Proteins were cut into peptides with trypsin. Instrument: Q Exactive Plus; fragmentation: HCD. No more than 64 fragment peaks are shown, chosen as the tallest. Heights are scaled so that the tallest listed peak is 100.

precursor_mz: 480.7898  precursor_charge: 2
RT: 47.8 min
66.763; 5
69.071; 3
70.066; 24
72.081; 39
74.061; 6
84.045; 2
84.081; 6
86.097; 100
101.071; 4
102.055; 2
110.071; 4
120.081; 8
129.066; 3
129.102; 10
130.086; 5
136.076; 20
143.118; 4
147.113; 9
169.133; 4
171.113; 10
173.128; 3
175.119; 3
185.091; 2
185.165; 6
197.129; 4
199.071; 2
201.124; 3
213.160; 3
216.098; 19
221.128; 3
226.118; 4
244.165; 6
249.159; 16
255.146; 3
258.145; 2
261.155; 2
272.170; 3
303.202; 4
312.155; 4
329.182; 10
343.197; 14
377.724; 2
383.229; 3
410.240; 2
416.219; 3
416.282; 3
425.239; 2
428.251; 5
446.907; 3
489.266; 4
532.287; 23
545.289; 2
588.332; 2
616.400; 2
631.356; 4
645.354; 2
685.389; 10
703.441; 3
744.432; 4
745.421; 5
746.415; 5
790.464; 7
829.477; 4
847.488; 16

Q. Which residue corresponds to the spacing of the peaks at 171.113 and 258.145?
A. The spacing comes out at 87.032. That corresponds to serine (S), residue mass 87.032.

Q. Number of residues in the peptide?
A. Number of residues: 10.

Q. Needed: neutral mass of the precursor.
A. By the relation M = (m/z − 1.00728) × 2, M is 959.565 Da.

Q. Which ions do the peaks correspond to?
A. immonium V (72.08), immonium K-NH3 (84.08), immonium L/I (86.10), y1-H2O (129.10), y1-NH3 (130.09), a2 (143.12), y1 (147.11), b2 (171.11), internal SI-CO (173.13), internal SI (201.12), b3 (258.15), y3 (303.20), y4 (416.28), b6 (545.29), y6 (616.40), y7 (703.44), y8 (790.46), y9-H2O (829.48), y9 (847.49)

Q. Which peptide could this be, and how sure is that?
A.
- IGSSSILGVK - 0.99

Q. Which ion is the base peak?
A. It is immonium L/I at m/z 86.097: the immonium ion of leucine or isoleucine.

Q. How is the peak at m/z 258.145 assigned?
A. The ion at m/z 258.145 is b3, corresponding to the first 3 residues (IGS), charge 1+.

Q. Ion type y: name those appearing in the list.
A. y1, y3, y4, y6, y7, y8 and y9.

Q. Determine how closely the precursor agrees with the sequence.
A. The deviation from the calculated m/z of 480.7898 is -0.1 ppm.